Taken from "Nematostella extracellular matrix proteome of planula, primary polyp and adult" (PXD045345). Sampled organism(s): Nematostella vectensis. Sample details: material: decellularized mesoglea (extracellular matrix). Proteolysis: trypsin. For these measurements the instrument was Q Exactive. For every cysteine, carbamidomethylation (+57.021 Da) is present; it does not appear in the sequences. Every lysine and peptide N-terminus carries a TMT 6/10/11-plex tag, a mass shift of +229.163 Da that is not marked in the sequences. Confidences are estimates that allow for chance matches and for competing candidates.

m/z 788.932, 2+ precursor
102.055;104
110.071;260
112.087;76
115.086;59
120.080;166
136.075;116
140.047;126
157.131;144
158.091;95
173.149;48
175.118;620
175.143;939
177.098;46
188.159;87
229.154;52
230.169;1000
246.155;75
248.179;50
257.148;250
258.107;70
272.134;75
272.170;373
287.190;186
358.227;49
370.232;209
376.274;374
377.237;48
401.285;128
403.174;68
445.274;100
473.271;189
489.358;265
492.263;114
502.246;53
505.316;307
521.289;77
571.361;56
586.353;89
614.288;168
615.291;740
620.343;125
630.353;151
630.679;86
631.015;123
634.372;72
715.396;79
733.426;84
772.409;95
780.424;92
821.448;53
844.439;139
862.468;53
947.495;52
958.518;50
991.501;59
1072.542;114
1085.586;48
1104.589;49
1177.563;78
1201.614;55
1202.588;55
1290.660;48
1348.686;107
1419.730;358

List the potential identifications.
GWLEEIDEK
Confidence: secure, 99%

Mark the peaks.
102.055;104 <imm E>
110.071;260 <?>
112.087;76 <?>
115.086;59 <?>
120.080;166 <?>
136.075;116 <?>
140.047;126 <?>
157.131;144 <?>
158.091;95 <?>
173.149;48 <?>
175.118;620 <?>
175.143;939 <?>
177.098;46 <?>
188.159;87 <?>
229.154;52 <?>
230.169;1000 <intact tag>
246.155;75 <?>
248.179;50 <?>
257.148;250 <?>
258.107;70 <?>
272.134;75 <?>
272.170;373 <?>
287.190;186 <b_1>
358.227;49 <?>
370.232;209 <?>
376.274;374 <y_1>
377.237;48 <?>
401.285;128 <?>
403.174;68 <?>
445.274;100 <a_2>
473.271;189 <b_2>
489.358;265 <?>
492.263;114 <?>
502.246;53 <?>
505.316;307 <y_2>
521.289;77 <?>
571.361;56 <?>
586.353;89 <b_3>
614.288;168 <?>
615.291;740 <?>
620.343;125 <y_3>
630.353;151 <?>
630.679;86 <?>
631.015;123 <?>
634.372;72 <?>
715.396;79 <b_4>
733.426;84 <y_4>
772.409;95 <?>
780.424;92 <prec-NH3(2+)>
821.448;53 <?>
844.439;139 <b_5>
862.468;53 <y_5>
947.495;52 <?>
958.518;50 <?>
991.501;59 <y_6>
1072.542;114 <b_7>
1085.586;48 <?>
1104.589;49 <y_7>
1177.563;78 <?>
1201.614;55 <?>
1202.588;55 <?>
1290.660;48 <y_8>
1348.686;107 <?>
1419.730;358 <?>

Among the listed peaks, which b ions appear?
b1, b2, b3, b4, b5 and b7.

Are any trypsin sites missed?
None.

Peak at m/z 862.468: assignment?
Ion: y_5. m/z: 862.468. Corresponds to the last 5 residues (EIDEK), charge 1+.

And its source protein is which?
C2 domain-containing protein (NEMVEDRAFT_v1g127177, A7SQ91), residues 755 to 763.